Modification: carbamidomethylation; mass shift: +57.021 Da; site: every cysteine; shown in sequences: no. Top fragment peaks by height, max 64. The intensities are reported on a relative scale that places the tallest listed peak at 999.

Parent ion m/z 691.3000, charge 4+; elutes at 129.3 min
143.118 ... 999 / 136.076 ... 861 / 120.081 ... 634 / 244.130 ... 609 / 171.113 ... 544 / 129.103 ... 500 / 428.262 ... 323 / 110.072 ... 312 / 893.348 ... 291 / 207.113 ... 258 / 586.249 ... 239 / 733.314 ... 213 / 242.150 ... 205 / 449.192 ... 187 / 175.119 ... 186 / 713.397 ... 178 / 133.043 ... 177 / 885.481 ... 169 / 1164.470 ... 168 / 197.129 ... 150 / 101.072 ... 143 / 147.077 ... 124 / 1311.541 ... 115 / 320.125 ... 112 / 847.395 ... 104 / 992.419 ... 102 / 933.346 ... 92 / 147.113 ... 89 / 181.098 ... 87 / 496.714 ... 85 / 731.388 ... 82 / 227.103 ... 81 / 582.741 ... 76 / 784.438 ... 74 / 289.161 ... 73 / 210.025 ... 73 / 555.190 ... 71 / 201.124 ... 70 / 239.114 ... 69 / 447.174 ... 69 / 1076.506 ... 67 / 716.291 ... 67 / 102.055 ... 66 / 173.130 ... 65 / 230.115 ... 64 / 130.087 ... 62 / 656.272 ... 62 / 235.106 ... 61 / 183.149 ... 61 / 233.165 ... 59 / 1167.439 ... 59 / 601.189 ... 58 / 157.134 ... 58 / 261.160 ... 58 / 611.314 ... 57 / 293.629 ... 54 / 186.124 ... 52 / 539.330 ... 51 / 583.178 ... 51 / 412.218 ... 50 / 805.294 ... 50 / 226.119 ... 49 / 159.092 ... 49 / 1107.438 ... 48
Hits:
* GLAYCETHYNQLFGDVCFHCNR selected as M+1 (90%)
Cleavages seen: 12 of 21
Protein match: LIM and senescent cell antigen-like-containing domain protein 1 (LIMS1, P48059)
Location: 236-257
Assignments: 175.12 [y1 +R]; 289.16 [y2 +N]; 449.19 [y3 +C]; 586.25 [y4 +H]; 293.63 [y4(2+)]; 733.31 [y5 +F]; 893.35 [y6 +C]; 447.17 [y6(2+)]; 992.42 [y7 +V]; 496.71 [y7(2+)]; 1107.44 [y8 +D]; 1164.47 [y9 +G]; 582.74 [y9(2+)]; 1311.54 [y10 +F]; 656.27 [y10(2+)]; 171.11 [b2 +GL]; 242.15 [b3 +A]; 716.29 [y5-17]; 143.12 [a2]; 207.11 [internal AY-28]; 233.17 [internal LF-28]; 235.11 [internal AY]; 239.11 [internal TH]; 261.16 [internal LF]; 320.13 [internal FGD]; 101.07 [immonium Q]; 102.06 [immonium E]; 110.07 [immonium H]; 120.08 [immonium F]; 133.04 [immonium C(cam)]; 136.08 [immonium Y]

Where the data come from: Sample origin: Homo sapiens. Experimental condition: material: peripheral blood mononuclear cells; treatment: inflammatory stimulation plus dexamethasone; extract: cytoplasmic proteins. The protein sample was treated with trypsin for digestion. Precursor fragmentation: HCD.